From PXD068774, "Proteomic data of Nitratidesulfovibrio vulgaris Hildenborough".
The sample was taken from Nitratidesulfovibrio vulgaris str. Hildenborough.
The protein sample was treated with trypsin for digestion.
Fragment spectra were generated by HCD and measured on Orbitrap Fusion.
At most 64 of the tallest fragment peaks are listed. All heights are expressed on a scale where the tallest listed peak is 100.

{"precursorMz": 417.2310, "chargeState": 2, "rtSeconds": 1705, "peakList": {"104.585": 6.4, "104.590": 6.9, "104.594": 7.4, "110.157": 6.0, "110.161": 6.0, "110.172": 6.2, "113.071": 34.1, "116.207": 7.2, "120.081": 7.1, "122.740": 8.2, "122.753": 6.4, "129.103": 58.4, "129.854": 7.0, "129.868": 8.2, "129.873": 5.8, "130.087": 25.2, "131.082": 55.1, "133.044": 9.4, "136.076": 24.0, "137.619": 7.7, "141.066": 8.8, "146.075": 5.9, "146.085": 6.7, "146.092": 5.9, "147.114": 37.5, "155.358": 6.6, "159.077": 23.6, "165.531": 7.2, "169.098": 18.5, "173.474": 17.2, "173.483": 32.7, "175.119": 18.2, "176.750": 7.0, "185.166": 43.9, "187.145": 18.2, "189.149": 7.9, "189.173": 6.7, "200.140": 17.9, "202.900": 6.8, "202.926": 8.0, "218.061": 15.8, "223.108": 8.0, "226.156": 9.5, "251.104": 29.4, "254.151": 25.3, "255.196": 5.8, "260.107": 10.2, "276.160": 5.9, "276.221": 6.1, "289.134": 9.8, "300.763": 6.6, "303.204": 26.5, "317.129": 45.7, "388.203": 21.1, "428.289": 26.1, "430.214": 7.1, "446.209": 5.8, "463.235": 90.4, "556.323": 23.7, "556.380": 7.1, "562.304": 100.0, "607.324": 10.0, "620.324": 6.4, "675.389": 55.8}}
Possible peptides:
1. GTLVC(+57.02)GVK | almost certain
PTMs: carbamidomethylation on C5 | Error: -0.3 ppm | Explained intensity: 49% | Bonds covered: 5 of 7 | From protein: Amino acid ABC transporter, periplasmic amino acid-binding protein (DVU_2342, Q729K8) | Protein positions: 32-39 | Organism: Nitratidesulfovibrio vulgaris
Peak labels: {"y5": 562.304, "y4": 463.235, "y1-H2O": 129.103, "y6": 675.389, "a2": 131.082, "VC(+57.02)G internal": 317.129, "y1": 147.114, "y3": 303.204, "b3-H2O": 254.151, "y1-NH3": 130.087, "b2": 159.077, "immonium C(cam)": 133.044, "b2-H2O": 141.066, "LVC(+57.02)G internal": 430.214, "y4-NH3": 446.209}